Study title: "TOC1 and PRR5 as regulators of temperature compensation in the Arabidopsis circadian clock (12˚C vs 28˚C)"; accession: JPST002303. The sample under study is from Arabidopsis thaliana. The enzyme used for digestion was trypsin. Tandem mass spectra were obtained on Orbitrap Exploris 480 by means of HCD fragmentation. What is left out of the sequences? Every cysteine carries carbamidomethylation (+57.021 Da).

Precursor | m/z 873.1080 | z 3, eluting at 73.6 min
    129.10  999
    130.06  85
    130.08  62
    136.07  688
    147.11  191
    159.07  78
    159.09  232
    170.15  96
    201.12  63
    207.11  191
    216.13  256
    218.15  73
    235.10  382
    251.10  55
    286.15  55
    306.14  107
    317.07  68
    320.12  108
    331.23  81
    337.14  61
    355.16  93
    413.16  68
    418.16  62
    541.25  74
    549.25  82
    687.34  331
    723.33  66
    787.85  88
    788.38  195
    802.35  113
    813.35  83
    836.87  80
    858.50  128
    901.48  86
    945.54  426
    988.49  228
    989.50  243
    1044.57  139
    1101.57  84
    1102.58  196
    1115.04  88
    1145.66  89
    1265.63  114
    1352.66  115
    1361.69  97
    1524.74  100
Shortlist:
  SKSSPDAEKYYSETVSSLNNVLAK 0.90
Modifications: none; Theoretical neutral mass: 2616.2919 Da; Backbone bonds with an ion: 11 of 23; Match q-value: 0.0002; Order taken from the database: S3-E8, K9-Y11, S12-E13, S17-V21
Interpreted peaks: {"147.11": "y1", "218.15": "y2", "331.23": "y3", "858.50": "y8", "945.54": "y9", "1044.57": "y10", "1145.66": "y11", "1361.69": "y13", "1265.63": "y23++", "216.13": "b2", "802.35": "b8", "836.87": "b15++", "129.10": "y1-H2O", "130.08": "y1-NH3", "201.12": "y2-NH3", "136.07": "immonium Y"}